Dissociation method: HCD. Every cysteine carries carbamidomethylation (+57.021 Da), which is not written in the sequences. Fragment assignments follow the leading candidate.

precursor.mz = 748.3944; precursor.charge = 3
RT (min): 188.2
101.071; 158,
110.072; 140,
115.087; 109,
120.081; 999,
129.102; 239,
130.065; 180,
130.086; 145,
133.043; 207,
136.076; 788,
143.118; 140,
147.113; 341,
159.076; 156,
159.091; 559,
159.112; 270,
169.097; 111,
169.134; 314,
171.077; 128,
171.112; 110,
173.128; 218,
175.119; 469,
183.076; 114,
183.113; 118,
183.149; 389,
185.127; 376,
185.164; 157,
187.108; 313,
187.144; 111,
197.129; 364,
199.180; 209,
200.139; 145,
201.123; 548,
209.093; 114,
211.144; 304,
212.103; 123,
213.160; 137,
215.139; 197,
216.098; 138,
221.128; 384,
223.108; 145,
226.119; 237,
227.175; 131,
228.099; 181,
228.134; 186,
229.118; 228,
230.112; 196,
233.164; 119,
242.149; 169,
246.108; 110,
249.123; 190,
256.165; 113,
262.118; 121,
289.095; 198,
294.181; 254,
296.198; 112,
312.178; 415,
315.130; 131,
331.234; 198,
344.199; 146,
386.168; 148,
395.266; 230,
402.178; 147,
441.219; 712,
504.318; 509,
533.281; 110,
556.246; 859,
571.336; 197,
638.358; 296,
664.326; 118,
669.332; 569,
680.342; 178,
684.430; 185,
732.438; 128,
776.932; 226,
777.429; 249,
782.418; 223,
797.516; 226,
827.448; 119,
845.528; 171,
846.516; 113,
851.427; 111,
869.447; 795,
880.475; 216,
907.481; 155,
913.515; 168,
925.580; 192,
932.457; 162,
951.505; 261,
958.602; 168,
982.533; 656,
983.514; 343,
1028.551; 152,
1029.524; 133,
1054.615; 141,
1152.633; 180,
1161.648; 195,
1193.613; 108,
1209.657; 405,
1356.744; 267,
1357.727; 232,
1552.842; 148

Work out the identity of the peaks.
{"110.072": "imm. H", "120.081": "imm. F", "159.112": "a2", "169.097": "b2-H2O", "175.119": "y1", "187.108": "b2", "226.119": "b3-H2O", "228.099": "SGT-H2O internal", "228.134": "GGI internal", "246.108": "SGT internal", "262.118": "FGG internal", "312.178": "y2", "344.199": "PVF internal", "441.219": "y3", "556.246": "y4", "669.332": "y5", "776.932": "y14++", "777.429": "y14++ M+1", "782.418": "y6", "827.448": "y15++", "851.427": "y7-H2O", "869.447": "y7", "982.533": "y8", "1152.633": "y10", "1209.657": "y11", "1356.744": "y12", "1552.842": "y14"}

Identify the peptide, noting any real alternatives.
VSGTSASTPVFGGILSLIN(+0.98)EHR - almost certain

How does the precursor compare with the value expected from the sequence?
The computed m/z is 748.3937; the error is therefore +0.9 ppm.

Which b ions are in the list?
b2.